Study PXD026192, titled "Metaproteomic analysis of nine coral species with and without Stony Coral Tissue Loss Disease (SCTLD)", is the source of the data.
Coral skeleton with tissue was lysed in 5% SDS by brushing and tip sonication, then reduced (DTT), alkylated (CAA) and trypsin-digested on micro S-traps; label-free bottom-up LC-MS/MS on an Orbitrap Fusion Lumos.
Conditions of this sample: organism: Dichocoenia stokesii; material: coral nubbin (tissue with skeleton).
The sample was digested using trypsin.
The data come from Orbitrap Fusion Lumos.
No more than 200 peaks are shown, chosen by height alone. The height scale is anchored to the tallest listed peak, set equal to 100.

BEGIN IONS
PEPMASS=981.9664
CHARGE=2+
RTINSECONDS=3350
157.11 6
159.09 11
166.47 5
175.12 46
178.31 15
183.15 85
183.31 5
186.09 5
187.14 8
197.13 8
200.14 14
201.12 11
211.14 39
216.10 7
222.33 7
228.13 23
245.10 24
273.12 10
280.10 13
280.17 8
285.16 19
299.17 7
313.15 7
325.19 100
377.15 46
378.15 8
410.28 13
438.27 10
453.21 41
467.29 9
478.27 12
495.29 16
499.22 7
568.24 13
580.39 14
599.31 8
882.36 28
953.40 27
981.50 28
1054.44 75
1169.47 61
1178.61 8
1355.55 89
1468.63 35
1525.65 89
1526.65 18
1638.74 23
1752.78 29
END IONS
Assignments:
175.12 y1
453.21 y3
568.24 y4
882.36 y7
953.40 y8
1054.44 y9
1169.47 y10
1355.55 y11
1468.63 y12
1525.65 y13
1638.74 y14
1752.78 y15
211.14 b2
325.19 b3
438.27 b4
495.29 b5
157.11 y1-H2O
273.12 y2-NH3
478.27 b5-NH3
183.15 a2
410.28 a4
467.29 a5
186.09 int GQ
200.14 int IN-CO
228.13 int IN
285.16 int NLG
159.09 immonium W
1526.65 y13 M+1
Possible peptides:
#1 PINLGLWDTAGQEDYDR (prob. 0.99)
Cleavages seen: 12 of 16
Precursor neutral mass: 1961.918 Da
Order taken from the database: P1-I2, G11-E13, Y15-D16